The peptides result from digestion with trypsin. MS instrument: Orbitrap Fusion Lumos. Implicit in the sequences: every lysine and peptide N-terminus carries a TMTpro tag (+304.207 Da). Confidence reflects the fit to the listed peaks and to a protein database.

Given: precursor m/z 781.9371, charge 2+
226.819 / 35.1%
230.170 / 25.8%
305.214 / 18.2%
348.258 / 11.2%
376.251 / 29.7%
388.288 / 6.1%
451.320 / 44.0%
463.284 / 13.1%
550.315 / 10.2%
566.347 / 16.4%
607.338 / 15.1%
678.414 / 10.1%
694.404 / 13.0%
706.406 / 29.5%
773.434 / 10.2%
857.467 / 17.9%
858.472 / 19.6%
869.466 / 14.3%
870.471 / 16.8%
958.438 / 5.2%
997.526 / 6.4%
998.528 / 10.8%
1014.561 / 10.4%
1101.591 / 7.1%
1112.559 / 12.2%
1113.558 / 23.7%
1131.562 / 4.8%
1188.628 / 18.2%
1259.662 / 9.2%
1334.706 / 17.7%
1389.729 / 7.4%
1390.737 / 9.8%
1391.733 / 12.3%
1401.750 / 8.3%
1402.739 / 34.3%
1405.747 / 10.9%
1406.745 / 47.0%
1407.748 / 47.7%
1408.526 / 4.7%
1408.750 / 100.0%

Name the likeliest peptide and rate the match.
1. ASSGVYQDK | 99%

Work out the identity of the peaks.
305.21: tag ion | 348.26: a1 | 376.25: b1 | 451.32: y1 | 463.28: b2 | 550.32: b3 | 566.35: y2 | 607.34: b4 | 678.41: a5 | 694.40: y3 | 706.41: b5 | 857.47: y4 | 858.47: y4 M+1 | 869.47: b6 | 997.53: b7 | 1112.56: b8

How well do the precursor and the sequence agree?
m/z calculated: 781.9371. Resulting error: 0.0 ppm.